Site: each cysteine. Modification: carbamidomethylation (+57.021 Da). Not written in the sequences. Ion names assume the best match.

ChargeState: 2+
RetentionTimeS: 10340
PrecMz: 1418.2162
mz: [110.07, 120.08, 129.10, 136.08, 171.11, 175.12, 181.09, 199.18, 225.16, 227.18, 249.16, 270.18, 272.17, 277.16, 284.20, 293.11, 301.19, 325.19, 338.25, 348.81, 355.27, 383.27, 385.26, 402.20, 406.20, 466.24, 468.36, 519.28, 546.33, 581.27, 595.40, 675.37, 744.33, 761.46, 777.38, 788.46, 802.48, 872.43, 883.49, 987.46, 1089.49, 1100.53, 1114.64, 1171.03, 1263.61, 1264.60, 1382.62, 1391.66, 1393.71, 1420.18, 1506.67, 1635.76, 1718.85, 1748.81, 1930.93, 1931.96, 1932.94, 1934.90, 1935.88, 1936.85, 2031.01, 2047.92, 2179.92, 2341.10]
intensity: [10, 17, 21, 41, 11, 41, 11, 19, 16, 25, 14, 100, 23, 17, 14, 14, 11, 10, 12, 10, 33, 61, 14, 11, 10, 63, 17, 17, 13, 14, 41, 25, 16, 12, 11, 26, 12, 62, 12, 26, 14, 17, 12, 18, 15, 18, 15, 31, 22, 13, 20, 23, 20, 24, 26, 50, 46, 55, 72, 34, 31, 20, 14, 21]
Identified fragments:
175.12: y1
466.24: y3
581.27: y4
744.33: y5
872.43: y6
987.46: y7
1100.53: y8
1263.61: y9
1391.66: y10
1506.67: y11
1635.76: y12
1748.81: y13
1934.90: y15
171.11: b2
270.18: b3
383.27: b4
788.46: b7
1718.85: b15-NH3
355.27: a4
199.18: LI-CO internal
227.18: LI internal
249.16: IY-CO internal
277.16: IY internal
293.11: YE internal
406.20: IYE internal
519.28: LIYE internal
136.08: imm(Y)
Best match: LGVLIYEIGELEDQYIDKYDQYR
Assignment confidence: very strong
Formula: C130H195N29O42 | Mass error: +5.8 ppm | Intensity explained: 52% | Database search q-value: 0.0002 | Species: Candida albicans | Residues whose order the peaks leave open: L1-G2, I5-E7, G9-E10, Q21-Y22

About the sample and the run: Sample species: Candida albicans. Experimental condition: material: isolated mitochondria; extract: FASP trypsin digest. Proteins were digested with trypsin. Fragment spectra were generated by HCD and measured on LTQ Orbitrap Elite.